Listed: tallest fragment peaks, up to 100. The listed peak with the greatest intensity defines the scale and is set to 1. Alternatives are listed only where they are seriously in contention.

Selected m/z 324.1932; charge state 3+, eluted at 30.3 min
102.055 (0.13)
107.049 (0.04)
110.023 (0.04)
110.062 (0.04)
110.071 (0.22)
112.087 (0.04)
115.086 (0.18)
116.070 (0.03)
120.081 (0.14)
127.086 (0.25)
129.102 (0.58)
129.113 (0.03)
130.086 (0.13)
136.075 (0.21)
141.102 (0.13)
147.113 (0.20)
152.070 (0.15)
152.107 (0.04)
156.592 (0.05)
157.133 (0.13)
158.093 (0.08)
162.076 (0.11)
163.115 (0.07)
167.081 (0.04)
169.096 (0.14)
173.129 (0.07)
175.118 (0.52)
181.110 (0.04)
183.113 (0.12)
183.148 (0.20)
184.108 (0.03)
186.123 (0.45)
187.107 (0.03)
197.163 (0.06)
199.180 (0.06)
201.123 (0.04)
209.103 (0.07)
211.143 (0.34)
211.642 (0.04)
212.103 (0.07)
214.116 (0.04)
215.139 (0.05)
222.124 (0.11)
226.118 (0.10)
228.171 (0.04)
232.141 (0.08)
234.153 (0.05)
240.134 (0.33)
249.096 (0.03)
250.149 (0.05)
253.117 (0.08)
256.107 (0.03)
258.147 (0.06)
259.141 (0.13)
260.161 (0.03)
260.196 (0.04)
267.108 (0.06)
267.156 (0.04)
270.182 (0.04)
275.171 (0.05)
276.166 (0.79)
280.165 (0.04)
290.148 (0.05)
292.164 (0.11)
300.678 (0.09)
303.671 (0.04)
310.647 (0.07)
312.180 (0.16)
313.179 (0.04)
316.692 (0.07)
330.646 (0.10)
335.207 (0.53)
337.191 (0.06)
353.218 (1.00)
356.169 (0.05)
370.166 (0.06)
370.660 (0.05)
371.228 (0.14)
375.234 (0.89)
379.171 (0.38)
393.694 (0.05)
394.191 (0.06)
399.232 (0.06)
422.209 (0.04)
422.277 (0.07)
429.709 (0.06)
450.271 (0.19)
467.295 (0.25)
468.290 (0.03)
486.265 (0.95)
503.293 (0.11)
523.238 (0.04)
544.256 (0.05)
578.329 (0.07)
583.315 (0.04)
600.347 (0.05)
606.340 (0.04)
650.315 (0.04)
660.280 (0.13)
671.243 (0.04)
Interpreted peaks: 353.22 (b3-H2O), 486.27 (y4-NH3), 375.23 (y3), 276.17 (y2), 175.12 (y1), 211.14 (internal LP), 240.13 (b2-H2O), 467.30 (internal KLPQ), 183.15 (internal LP-CO), 450.27 (b4-H2O), 371.23 (b3), 102.06 (a1), 259.14 (y2-NH3), 183.11 (internal VT-H2O), 292.16 (y5-NH3++), 503.29 (y4), 226.12 (internal PQ), 300.68 (y5++), 158.09 (y1-NH3), 578.33 (b5-H2O), 173.13 (internal VT-CO), 258.15 (b2), 600.35 (y5), 112.09 (imm(R-NH3)), 201.12 (internal VT), 583.32 (y5-NH3), 129.11 (imm(R))
Leading candidate: EKLPQVTR
Est. probability: 99%
Modifications: none | Monoisotopic mass: 969.5607 Da | Mass error: -3.0 ppm | Matched intensity: 50% | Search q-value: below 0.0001 | Observed mass: 969.558 Da | Order taken from the database: E1-K2

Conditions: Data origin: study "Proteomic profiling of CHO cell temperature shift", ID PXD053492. The sample under study is from Cricetulus griseus. Sample details: strain: CHO-K1 (monoclonal antibody producing); material: cells; medium: SFM-II; treatment: 37 °C (no shift). The digesting enzyme was trypsin. Tandem mass spectra were obtained on Orbitrap Eclipse by means of HCD fragmentation.